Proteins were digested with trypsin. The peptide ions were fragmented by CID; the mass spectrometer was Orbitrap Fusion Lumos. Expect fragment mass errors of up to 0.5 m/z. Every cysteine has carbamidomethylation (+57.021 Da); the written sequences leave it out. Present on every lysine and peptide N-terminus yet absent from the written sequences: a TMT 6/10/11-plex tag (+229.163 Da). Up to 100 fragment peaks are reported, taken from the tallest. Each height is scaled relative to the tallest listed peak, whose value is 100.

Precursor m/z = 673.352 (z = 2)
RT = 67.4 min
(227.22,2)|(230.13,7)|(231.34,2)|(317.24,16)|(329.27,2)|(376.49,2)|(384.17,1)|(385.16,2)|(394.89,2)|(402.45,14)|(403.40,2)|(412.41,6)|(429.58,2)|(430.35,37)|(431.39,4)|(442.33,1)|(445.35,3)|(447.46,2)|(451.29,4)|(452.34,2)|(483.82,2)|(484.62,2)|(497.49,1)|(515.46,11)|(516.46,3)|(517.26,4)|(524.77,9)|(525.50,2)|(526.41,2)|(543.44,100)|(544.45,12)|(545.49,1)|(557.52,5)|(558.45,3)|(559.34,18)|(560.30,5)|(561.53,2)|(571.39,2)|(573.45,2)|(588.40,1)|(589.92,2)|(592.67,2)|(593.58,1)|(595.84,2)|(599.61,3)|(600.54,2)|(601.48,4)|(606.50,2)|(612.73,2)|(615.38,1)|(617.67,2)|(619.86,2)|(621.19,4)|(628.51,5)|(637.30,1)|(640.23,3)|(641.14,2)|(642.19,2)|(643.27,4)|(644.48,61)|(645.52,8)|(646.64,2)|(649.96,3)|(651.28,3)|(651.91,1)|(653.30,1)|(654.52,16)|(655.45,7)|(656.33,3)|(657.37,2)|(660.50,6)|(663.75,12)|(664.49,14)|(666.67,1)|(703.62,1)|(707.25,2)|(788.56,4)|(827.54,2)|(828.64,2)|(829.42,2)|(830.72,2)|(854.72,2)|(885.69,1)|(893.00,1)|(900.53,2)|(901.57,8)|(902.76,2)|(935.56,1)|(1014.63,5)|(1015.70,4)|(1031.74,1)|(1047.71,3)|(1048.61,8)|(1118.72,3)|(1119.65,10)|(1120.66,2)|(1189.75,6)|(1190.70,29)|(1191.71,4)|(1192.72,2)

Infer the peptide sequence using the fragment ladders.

Precursor m/z 673.352 at 2+ works out to 1344.689 Da neutral mass.

b ladder, starting at 1.007 for a proton, read from the N-terminus:
b2 430.35: +429.34 = a gap that could be A + E, or L/I + S, or T + V, after taking off the terminal +229.16
b4 660.50: +230.15 = a gap that could be D + D, or E + T, or M + V
b5 788.56: +128.06 = Q
b6 901.57: +113.01 = L/I
b7 1048.61: +147.04 = F
b8 1119.65: +71.04 = A
b9 1190.70: +71.05 = A
The last b ion falls 136.99 short of MH+ minus water, which corresponds to H

Reading, N- to C-terminus: [gap 429.34][gap 230.15]QLFAAH (unresolved stretches are given as masses). L = Leu or Ile.

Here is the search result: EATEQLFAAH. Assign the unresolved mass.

429.34 Da is (+229.16)-EA, whose residues add up to 429.243.
230.15 Da is TE, whose residues add up to 230.090.
Calculated mass 1344.688 Da; observed 1344.689 Da.

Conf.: 98%
Identified fragments:
227.22 y(2)
402.45 a(2)
412.41 b(2)-18
430.35 b(2)
431.39 b(2)+i
445.35 y(4)
660.50 b(4)
664.49 parent-18(2+)
788.56 b(5)
901.57 b(6)
902.76 b(6)+i
1048.61 b(7)
1119.65 b(8)
1120.66 b(8)+i
1190.70 b(9)
1191.71 b(9)+i